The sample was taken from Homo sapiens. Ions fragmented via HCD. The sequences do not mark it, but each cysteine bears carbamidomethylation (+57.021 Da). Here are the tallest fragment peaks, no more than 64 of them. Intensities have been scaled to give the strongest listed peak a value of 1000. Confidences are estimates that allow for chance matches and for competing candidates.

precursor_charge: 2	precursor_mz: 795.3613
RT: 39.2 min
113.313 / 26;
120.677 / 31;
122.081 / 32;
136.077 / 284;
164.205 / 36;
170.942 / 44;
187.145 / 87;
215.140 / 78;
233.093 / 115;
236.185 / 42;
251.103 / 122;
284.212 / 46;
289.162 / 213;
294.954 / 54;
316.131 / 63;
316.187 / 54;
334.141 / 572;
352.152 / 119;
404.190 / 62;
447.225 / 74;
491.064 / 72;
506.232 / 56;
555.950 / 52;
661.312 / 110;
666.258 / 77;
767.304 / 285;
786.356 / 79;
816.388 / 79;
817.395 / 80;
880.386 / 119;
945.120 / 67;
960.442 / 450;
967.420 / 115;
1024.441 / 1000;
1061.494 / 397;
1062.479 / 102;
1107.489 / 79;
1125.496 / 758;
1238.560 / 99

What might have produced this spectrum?
YSTLTGSLTM(+15.99)DDNR
Reliability: firm, 99%
Other candidates: -

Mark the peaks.
1024.441 y9; 1125.496 y10; 334.141 b3-H2O; 960.442 y9-CH4SO; 1061.494 y10-CH4SO; 767.304 y6; 136.077 imm(Y); 289.162 y2; 251.103 b2; 880.386 y7; 352.152 b3; 967.420 y8; 233.093 b2-H2O; 661.312 y12-H2O++; 1238.560 y11; 187.145 internal TL-CO; 817.395 y7-CH4SO isotope; 786.356 prec-H2O++; 1107.489 y10-H2O; 816.388 y7-CH4SO; 215.140 internal TL; 666.258 y5; 447.225 b4-H2O; 404.190 y3; 316.187 internal TLT

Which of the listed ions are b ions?
b2 and b3.

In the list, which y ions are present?
y2, y3, y5, y6, y7, y8, y9, y10 and y11.

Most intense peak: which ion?
Ion y9 is the peak at m/z 1024.441: the last 9 residues (GSLTMDDNR), charge 1+.

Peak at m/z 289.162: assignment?
m/z 289.162 is assigned as y2, that is, the last 2 residues (NR), charge 1+.